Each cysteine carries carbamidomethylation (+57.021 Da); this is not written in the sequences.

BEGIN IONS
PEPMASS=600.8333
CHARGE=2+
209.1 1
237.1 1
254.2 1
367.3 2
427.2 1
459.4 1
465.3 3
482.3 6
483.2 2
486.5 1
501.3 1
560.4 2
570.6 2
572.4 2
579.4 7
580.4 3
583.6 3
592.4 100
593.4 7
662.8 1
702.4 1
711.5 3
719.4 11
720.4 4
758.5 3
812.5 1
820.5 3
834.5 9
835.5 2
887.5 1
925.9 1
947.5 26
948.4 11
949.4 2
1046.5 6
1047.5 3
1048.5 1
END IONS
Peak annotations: 719.4: y(6); 834.5: y(7) +D; 947.5: y(8) +I; 1046.5: y(9) +V; 367.3: b(3) +[Delta:H(2)C(2)]-KVI; 482.3: b(4) +D; 237.1: b(2)-NH3; 465.3: b(4)-NH3; 579.4: b(5)-H2O; 483.2: b(4)+i; 720.4: y(6)+i; 835.5: y(7)+i; 948.4: y(8)+i; 1047.5: y(9)+i
Call: [Delta:H(2)C(2)]-KVIDDTNITR, good
Calculated monoisotopic mass: 1199.6510 Da; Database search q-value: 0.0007; Protein: Keratin, type I cytoskeletal 18 (KRT18, P05783); Protein positions: 187-196; Precursor neutral mass: 1199.652 Da

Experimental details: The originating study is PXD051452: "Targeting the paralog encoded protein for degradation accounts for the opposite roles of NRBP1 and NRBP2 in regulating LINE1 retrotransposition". Organism(s): Homo sapiens. The sample: strain: MCF-7; material: cells; extract: immunoprecipitate, in-gel trypsin digest. Digestion: trypsin. Expect fragment mass errors of up to 0.5 m/z.